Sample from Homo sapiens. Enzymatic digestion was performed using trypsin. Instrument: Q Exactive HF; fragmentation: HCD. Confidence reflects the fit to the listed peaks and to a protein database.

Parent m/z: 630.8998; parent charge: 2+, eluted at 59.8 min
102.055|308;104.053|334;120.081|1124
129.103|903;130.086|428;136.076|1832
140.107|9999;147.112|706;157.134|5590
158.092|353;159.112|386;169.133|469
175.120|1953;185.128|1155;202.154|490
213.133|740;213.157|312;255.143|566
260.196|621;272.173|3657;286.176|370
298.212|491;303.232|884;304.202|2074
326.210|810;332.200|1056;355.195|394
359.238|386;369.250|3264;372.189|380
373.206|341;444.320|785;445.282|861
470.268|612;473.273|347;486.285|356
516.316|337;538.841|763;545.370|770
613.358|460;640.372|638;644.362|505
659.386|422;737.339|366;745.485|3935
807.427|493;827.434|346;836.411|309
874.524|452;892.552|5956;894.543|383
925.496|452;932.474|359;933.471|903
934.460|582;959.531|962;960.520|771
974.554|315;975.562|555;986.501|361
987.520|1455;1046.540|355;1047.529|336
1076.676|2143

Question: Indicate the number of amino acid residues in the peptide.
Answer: Residues: 10.

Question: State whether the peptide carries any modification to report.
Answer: Yes, it is modified: propionylation on K3 and propionylation on K8.

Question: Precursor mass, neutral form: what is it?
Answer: 1259.785 Da; that is (m/z − 1.00728) times 2.

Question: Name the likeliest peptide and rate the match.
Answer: {"AIK[+56.0262]FLSTK[+56.0262]LK": "high, 90%"}

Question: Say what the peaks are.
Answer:
y7 892.552
a2 157.134
y6 745.485
b3 369.250
y8 1076.676
b2 185.128
immonium F 120.081
y1-H2O 129.103
internal-IK[+56.0262]F 445.282
y3 444.320
y4 545.370
y8 2+ 538.841
y1 147.112
y2 260.196
y1-NH3 130.086
internal-STK[+56.0262] 373.206
b4 516.316

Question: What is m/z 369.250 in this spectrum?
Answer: Peak m/z 369.250 -> b3: the first 3 residues (AIK), charge 1+.

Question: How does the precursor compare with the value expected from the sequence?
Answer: m/z calculated: 630.8999. Resulting error: -0.2 ppm.